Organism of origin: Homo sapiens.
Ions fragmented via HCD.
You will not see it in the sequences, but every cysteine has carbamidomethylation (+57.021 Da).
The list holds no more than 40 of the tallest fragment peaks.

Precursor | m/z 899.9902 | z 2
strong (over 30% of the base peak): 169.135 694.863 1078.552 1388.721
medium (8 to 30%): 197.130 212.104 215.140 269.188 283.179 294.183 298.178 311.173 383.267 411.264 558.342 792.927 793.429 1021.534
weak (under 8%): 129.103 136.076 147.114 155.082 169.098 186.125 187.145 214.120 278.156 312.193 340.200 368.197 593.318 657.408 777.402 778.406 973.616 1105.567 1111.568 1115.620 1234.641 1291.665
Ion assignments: y1+ +K (147.114) | y2+ +M (278.156) | y5+ +AML (593.318) | y7+ +TV (793.429) | y9+ +PM (1021.534) | y10+ +G (1078.552) | y12+ +GV (1234.641) | y13+ +G (1291.665) | y14+ +P (1388.721) | y14++ (694.863) | y16++ +PV (792.927) | b2+ +IT (215.140) | b3+ +P (312.193) | b4+ +V (411.264) | y1-H2O+ (129.103) | b2-H2O+ (197.130) | b3-H2O+ (294.183) | a2+ (187.145) | a4+ (383.267) | internal PG (155.082) | internal PGG (212.104) | internal GGV (214.120) | internal TPV (298.178) | internal VPGG (311.173) | internal PGGVG (368.197)
Peptide candidates: {"ITPVPGGVGPMTVAMLMK": "almost certain"}
Mass error: +5.7 ppm; Source protein: Bifunctional methylenetetrahydrofolate dehydrogenase/cyclohydrolase, mitochondrial (MTHFD2, P13995); Organism: Homo sapiens